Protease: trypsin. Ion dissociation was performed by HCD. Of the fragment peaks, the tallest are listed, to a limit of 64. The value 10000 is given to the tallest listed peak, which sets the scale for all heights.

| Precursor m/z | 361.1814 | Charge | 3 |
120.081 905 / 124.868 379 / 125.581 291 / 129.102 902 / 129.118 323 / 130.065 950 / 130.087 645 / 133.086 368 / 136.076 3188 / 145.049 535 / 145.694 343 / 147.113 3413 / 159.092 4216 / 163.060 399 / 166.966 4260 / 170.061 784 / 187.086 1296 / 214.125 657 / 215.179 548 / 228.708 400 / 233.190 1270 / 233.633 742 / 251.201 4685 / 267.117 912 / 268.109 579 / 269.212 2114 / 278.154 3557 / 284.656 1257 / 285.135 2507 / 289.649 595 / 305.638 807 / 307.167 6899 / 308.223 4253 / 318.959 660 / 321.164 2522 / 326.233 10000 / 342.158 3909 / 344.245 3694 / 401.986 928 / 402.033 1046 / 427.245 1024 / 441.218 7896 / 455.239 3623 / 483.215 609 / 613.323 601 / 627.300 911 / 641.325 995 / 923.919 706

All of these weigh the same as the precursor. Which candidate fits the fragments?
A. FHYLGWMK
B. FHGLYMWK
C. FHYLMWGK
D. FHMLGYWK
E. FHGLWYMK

Best fit: E
Matched fragment ions of the b and y series: 3 for A, 5 for B, 2 for C, 2 for D and 9 for E.

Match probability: 99%
Marked peaks: [(147.113, "y1 +K"), (278.154, "y2 +M"), (441.218, "y3 +Y"), (627.300, "y4 +W"), (285.135, "b2 +FH"), (342.158, "b3 +G"), (455.239, "b4 +L"), (641.325, "b5 +W"), (321.164, "b5^2"), (129.102, "y1-H2O"), (130.087, "y1-NH3"), (305.638, "y4-NH3^2"), (427.245, "a4"), (613.323, "a5"), (120.081, "imm F"), (136.076, "imm Y"), (159.092, "imm W")]